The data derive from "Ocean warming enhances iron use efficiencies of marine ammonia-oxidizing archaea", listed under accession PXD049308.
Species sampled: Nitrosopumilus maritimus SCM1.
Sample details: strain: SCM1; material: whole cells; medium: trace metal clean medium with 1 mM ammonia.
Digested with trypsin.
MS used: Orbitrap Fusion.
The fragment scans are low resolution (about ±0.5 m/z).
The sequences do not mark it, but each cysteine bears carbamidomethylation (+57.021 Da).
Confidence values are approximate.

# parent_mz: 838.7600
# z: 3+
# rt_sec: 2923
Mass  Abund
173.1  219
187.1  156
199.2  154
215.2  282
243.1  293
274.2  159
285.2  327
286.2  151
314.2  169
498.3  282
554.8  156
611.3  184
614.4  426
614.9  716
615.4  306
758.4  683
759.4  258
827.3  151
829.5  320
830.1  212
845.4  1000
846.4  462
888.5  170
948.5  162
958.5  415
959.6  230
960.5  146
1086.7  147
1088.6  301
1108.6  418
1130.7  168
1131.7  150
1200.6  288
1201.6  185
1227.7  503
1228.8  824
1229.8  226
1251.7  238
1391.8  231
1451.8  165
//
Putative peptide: EISGEISEIVASVNQLSPEEQQK
Conf.: 90%
Modified residues: none | Chemical formula: C106H176N28O42 | Calculated mass: 2513.2497 Da | Error: +3.4 ppm | Intensity explained: 35% | Cleavages seen: 4 of 22 | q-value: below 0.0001 | Protein match: Glutamate--tRNA ligase (gltX, A9A423) | Taxon: Nitrosopumilus maritimus
What each peak is:
mz,ion
758.4,y6+
1086.7,y9+
1200.6,y10+
243.1,b2+
498.3,b5-H2O+
611.3,b6-H2O+
215.2,a2+
827.3,b8-H2O+ or y7-H2O+
845.4,y7+ or b8+
958.5,y8+ or b9+
759.4,y6+ M+1
1201.6,y10+ M+1